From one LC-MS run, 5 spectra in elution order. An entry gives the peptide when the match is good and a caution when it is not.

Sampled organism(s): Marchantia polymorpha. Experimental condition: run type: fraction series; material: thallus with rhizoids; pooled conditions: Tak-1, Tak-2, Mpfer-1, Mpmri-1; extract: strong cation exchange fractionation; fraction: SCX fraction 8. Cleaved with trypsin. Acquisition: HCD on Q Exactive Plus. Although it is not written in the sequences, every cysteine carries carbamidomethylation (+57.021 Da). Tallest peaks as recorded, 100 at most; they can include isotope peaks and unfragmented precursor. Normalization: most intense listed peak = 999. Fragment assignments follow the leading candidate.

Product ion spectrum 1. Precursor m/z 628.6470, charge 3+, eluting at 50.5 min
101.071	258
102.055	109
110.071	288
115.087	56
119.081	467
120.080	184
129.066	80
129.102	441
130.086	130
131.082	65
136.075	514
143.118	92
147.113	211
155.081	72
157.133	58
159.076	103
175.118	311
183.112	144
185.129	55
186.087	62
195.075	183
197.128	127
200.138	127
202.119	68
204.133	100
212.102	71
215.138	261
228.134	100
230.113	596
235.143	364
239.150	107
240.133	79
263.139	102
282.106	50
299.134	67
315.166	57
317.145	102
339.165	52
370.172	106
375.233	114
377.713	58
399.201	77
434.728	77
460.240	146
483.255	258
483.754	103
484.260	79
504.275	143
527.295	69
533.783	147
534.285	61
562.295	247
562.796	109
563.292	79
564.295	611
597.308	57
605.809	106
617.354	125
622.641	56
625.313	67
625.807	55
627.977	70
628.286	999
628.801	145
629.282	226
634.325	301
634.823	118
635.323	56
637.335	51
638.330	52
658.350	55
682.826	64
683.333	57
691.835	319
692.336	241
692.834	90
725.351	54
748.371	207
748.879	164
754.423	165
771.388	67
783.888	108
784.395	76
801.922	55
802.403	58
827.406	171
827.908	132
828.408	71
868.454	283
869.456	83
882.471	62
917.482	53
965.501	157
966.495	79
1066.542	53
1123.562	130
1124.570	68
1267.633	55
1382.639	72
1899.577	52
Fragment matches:
* 175.118 = y_1
* 375.233 = y_3
* 504.275 = y_4
* 617.354 = y_5
* 754.423 = y_6
* 377.713 = y_6++
* 882.471 = y_7
* 1066.542 = y_9
* 533.783 = y_9++
* 1123.562 = y_10
* 562.295 = y_10++
* 605.809 = y_11++
* 1267.633 = y_12
* 634.325 = y_12++
* 1382.639 = y_13
* 691.835 = y_13++
* 748.371 = y_14++
* 783.888 = y_15++
* 827.406 = y_16++
* 230.113 = b_2
* 317.145 = b_3
* 625.313 = y_12-H2O++
* 625.807 = y_12-NH3++
* 682.826 = y_13-H2O++
* 212.102 = b_2-H2O
* 299.134 = b_3-H2O
* 370.172 = b_4-H2O
* 483.255 = b_5-H2O
* 202.119 = a_2
* 622.641 = precursor-NH3+++
* 563.292 = int(PSQHL)
* 692.336 = int(PSQHLE)
* 101.071 = Q immonium
* 102.055 = E immonium
* 110.071 = H immonium
* 484.260 = b_5-H2O isotope
* 534.285 = y_9++ isotope
* 562.796 = y_10++ isotope
* 564.295 = int(PSQHL) isotope
* 634.823 = y_12++ isotope
* 635.323 = y_12++ 2nd isotope
* 683.333 = y_13-H2O++ isotope
* 784.395 = y_15++ isotope
* 827.908 = y_16++ isotope
* 828.408 = y_16++ 2nd isotope
* 1124.570 = y_10 isotope
Call: TQSAIDGSGPSQHLESIR with an M+1 precursor (99%)
Modifications: none | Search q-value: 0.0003 | Species: Marchantia polymorpha | Measured neutral mass: 1882.919 Da (M+1 peak)

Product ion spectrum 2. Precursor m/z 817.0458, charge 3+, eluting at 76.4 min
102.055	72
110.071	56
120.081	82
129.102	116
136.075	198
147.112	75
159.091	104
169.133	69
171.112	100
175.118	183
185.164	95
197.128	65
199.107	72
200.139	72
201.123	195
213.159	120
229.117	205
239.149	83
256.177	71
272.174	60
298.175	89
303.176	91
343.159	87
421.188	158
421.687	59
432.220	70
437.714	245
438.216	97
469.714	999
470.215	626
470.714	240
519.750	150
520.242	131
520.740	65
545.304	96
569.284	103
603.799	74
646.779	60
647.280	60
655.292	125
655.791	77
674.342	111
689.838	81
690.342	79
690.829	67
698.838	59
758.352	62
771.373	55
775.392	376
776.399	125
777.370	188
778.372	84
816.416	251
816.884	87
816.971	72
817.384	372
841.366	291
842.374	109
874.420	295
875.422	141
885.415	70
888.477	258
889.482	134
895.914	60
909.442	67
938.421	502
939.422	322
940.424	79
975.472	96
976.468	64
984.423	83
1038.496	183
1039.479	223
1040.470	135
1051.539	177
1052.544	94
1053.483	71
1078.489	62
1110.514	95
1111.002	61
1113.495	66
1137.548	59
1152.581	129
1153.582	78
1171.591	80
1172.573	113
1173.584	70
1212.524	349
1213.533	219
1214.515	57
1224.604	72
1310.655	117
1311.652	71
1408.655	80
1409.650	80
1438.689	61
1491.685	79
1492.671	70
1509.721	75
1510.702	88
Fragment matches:
* 175.118 = y_1
* 841.366 = y_7
* 421.188 = y_7++
* 938.421 = y_8
* 469.714 = y_8++
* 1039.479 = y_9
* 520.242 = y_9++
* 229.117 = b_2
* 343.159 = b_3
* 885.415 = b_7
* 1212.524 = b_10
* 655.292 = b_11++
* 1408.655 = b_12
* 777.370 = y_7-CH4SO
* 874.420 = y_8-CH4SO
* 437.714 = y_8-CH4SO++
* 975.472 = y_9-CH4SO
* 1171.591 = y_11-CH4SO
* 646.779 = b_11-NH3++
* 1491.685 = b_13-H2O
* 201.123 = a_2
* 298.175 = int(PVT)
* 102.055 = E immonium
* 120.081 = F immonium
* 159.091 = W immonium
* 421.687 = y_7++ isotope
* 438.216 = y_8-CH4SO++ isotope
* 470.215 = y_8++ isotope
* 470.714 = y_8++ 2nd isotope
* 520.740 = y_9++ isotope
* 647.280 = b_11-NH3++ isotope
* 655.791 = b_11++ isotope
* 778.372 = y_7-CH4SO isotope
* 842.374 = y_7 isotope
* 875.422 = y_8-CH4SO isotope
* 939.422 = y_8 isotope
* 940.424 = y_8 2nd isotope
* 976.468 = y_9-CH4SO isotope
* 1213.533 = b_10 isotope
* 1409.650 = b_12 isotope
Call: VENWEARPDDPVTPPGM[Oxidation]FSMR with an M+2 precursor (45%) or VENWEARPDDPVTPPGMFSM[Oxidation]R with an M+2 precursor (35%) or VENWEARPDDPVTPP[Oxidation]GMFSMR with an M+2 precursor (20%)
The peaks do not settle the modification site.
Measured neutral mass: 2448.116 Da (M+2 peak)

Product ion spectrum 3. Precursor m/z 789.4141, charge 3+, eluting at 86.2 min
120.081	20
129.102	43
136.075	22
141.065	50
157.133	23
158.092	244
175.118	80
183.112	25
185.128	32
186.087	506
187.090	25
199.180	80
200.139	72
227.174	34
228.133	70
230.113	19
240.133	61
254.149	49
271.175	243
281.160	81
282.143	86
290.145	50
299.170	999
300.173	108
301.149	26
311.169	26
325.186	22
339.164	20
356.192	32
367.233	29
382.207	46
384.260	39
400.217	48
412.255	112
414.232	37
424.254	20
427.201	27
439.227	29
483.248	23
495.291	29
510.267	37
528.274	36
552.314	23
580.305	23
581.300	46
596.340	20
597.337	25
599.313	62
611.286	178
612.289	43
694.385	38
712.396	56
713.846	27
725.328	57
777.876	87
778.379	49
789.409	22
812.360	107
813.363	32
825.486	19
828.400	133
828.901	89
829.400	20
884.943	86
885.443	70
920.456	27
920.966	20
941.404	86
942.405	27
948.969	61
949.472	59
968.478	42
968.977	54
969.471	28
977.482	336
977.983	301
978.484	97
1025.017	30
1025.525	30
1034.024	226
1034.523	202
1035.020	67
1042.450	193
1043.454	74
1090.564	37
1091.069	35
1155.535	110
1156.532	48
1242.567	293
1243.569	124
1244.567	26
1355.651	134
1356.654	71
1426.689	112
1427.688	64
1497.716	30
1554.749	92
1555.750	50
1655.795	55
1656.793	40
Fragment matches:
* 175.118 = y_1
* 290.145 = y_2
* 427.201 = y_3
* 611.286 = y_5
* 725.328 = y_6
* 812.360 = y_7
* 941.404 = y_8
* 1042.450 = y_9
* 1155.535 = y_10
* 1242.567 = y_11
* 1355.651 = y_12
* 1426.689 = y_13
* 713.846 = y_13++
* 1497.716 = y_14
* 1554.749 = y_15
* 777.876 = y_15++
* 1655.795 = y_16
* 828.400 = y_16++
* 884.943 = y_17++
* 920.456 = y_18++
* 948.969 = y_19++
* 977.482 = y_20++
* 1034.024 = y_21++
* 1090.564 = y_22++
* 186.087 = b_2
* 299.170 = b_3
* 412.255 = b_4
* 597.337 = b_7
* 968.478 = y_20-H2O++
* 968.977 = y_20-NH3++
* 1025.017 = y_21-H2O++
* 281.160 = b_3-H2O
* 282.143 = b_3-NH3
* 580.305 = b_7-NH3
* 158.092 = a_2
* 271.175 = a_3
* 384.260 = a_4
* 157.133 = int(AL-CO)
* 185.128 = int(AL)
* 199.180 = int(LL-CO)
* 227.174 = int(LL)
* 228.133 = int(LGG)
* 230.113 = int(TGA)
* 301.149 = int(TGAA)
* 187.090 = b_2 isotope
* 300.173 = b_3 isotope
* 612.289 = y_5 isotope
* 778.379 = y_15++ isotope
* 813.363 = y_7 isotope
* 828.901 = y_16++ isotope
* 829.400 = y_16++ 2nd isotope
* 885.443 = y_17++ isotope
* 920.966 = y_18++ isotope
* 942.405 = y_8 isotope
* 949.472 = y_19++ isotope
* 969.471 = y_20-NH3++ isotope
* 977.983 = y_20++ isotope
* 978.484 = y_20++ 2nd isotope
* 1025.525 = y_21-H2O++ isotope
* 1034.523 = y_21++ isotope
* 1035.020 = y_21++ 2nd isotope
* 1043.454 = y_9 isotope
* 1091.069 = y_22++ isotope
* 1156.532 = y_10 isotope
* 1243.569 = y_11 isotope
* 1244.567 = y_11 2nd isotope
* 1356.654 = y_12 isotope
* 1427.688 = y_13 isotope
* 1555.750 = y_15 isotope
* 1656.793 = y_16 isotope
Call: NALLGGALTGAALSLTESNPSHDR with an M+1 precursor (90%)
Modifications: none | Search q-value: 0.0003 | Species: Marchantia polymorpha | Measured neutral mass: 2365.220 Da (M+1 peak)

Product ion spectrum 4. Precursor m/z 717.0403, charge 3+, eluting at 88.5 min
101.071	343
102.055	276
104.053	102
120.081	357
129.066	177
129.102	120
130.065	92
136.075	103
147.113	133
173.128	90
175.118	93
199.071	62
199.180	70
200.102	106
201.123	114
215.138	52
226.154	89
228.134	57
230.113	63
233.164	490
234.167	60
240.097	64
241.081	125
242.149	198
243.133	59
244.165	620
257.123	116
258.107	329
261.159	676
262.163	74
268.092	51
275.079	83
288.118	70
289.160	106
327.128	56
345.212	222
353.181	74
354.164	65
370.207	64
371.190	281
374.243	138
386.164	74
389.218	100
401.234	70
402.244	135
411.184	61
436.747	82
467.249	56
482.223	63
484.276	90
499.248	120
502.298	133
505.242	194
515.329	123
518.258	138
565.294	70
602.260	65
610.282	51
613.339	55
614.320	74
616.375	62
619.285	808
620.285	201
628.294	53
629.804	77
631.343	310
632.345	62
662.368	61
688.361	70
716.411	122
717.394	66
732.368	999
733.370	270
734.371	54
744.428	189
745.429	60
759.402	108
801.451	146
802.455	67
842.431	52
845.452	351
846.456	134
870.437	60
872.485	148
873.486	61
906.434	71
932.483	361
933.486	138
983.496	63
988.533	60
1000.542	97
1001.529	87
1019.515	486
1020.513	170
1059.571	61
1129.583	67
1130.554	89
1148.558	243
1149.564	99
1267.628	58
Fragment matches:
* 147.113 = y_1
* 244.165 = y_2
* 345.212 = y_3
* 505.242 = y_4
* 619.285 = y_5
* 732.368 = y_6
* 845.452 = y_7
* 932.483 = y_8
* 1019.515 = y_9
* 1148.558 = y_10
* 261.159 = b_2
* 374.243 = b_3
* 502.298 = b_4
* 631.343 = b_5
* 744.428 = b_6
* 801.451 = b_7
* 872.485 = b_8
* 1000.542 = b_9
* 1129.583 = b_10
* 129.102 = y_1-H2O
* 226.154 = y_2-H2O
* 602.260 = y_5-NH3
* 1130.554 = y_10-H2O
* 629.804 = y_11-H2O++
* 614.320 = b_5-NH3
* 233.164 = a_2
* 129.066 = int(GA)
* 173.128 = int(SL-CO)
* 200.102 = int(AQ)
* 201.123 = int(SL)
* 215.138 = int(EL-CO)
* 228.134 = int(LN)
* 230.113 = int(QE-CO)
* 240.097 = int(QE-H2O)
* 242.149 = int(LQ)
* 243.133 = int(EL)
* 257.123 = int(GAQ)
* 258.107 = int(QE)
* 275.079 = int(NC)
* 353.181 = int(LQE-H2O)
* 370.207 = int(LGAQ)
* 371.190 = int(LQE)
* 386.164 = int(GAQE)
* 389.218 = int(FLQ)
* 484.276 = int(LQEL)
* 518.258 = int(FLQE)
* 101.071 = Q immonium
* 102.055 = E immonium
* 120.081 = F immonium
* 234.167 = a_2 isotope
* 262.163 = b_2 isotope
* 620.285 = y_5 isotope
* 632.345 = b_5 isotope
* 733.370 = y_6 isotope
* 734.371 = y_6 2nd isotope
* 745.429 = b_6 isotope
* 802.455 = b_7 isotope
* 846.456 = y_7 isotope
* 873.486 = b_8 isotope
* 933.486 = y_8 isotope
* 1020.513 = y_9 isotope
* 1149.564 = y_10 isotope
Call: IFLQELGAQESSLLNCTPK with an M+1 precursor (99%)
Modifications: only the fixed ones | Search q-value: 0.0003 | Measured neutral mass: 2148.099 Da (M+1 peak)

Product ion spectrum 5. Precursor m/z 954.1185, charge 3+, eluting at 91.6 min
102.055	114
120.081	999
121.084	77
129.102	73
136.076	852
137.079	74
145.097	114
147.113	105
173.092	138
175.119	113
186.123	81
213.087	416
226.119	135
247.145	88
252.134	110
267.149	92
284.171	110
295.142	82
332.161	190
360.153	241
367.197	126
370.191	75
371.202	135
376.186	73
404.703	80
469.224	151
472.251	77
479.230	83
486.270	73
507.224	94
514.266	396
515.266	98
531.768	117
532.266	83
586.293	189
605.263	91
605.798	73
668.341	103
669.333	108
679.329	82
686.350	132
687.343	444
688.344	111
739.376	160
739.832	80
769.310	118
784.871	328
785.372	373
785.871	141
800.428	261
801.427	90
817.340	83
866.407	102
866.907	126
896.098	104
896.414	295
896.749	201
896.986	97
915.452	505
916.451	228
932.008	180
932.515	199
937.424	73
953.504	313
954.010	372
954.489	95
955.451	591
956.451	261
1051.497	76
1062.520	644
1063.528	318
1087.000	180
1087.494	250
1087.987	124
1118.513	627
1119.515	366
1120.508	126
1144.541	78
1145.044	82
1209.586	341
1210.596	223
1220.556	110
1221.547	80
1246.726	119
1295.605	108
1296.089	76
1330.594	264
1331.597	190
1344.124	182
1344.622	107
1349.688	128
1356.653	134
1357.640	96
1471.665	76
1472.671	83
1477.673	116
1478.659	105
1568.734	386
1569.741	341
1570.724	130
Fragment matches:
* 147.113 = y_1
* 284.171 = y_2
* 371.202 = y_3
* 472.251 = y_4
* 586.293 = y_5
* 687.343 = y_6
* 800.428 = y_7
* 915.452 = y_8
* 1062.520 = y_9
* 531.768 = y_9++
* 1209.586 = y_10
* 1356.653 = y_11
* 1471.665 = y_12
* 1568.734 = y_13
* 784.871 = y_13++
* 866.407 = y_14++
* 1087.000 = y_18++
* 173.092 = b_2
* 367.197 = b_4
* 686.350 = b_7
* 129.102 = y_1-H2O
* 267.149 = y_2-NH3
* 669.333 = y_6-H2O
* 252.134 = b_3-H2O
* 668.341 = b_7-H2O
* 145.097 = a_2
* 213.087 = int(PD)
* 226.119 = int(PQ)
* 295.142 = int(FF)
* 360.153 = int(PDF)
* 376.186 = int(FDI)
* 507.224 = int(PDFF)
* 514.266 = int(PPTAF)
* 102.055 = E immonium
* 120.081 = F immonium
* 136.076 = Y immonium
* 121.084 = F immonium isotope
* 137.079 = Y immonium isotope
* 515.266 = int(PPTAF) isotope
* 532.266 = y_9++ isotope
* 688.344 = y_6 isotope
* 785.372 = y_13++ isotope
* 785.871 = y_13++ 2nd isotope
* 801.427 = y_7 isotope
* 866.907 = y_14++ isotope
* 916.451 = y_8 isotope
* 1063.528 = y_9 isotope
* 1087.494 = y_18++ isotope
* 1087.987 = y_18++ 2nd isotope
* 1210.596 = y_10 isotope
* 1472.671 = y_12 isotope
* 1569.741 = y_13 isotope
Call: ATPPTAFPQSEYPDFFFDITNTSHK with an M+2 precursor (99%)
Modifications: none | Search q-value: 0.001 | Measured neutral mass: 2859.334 Da (M+2 peak)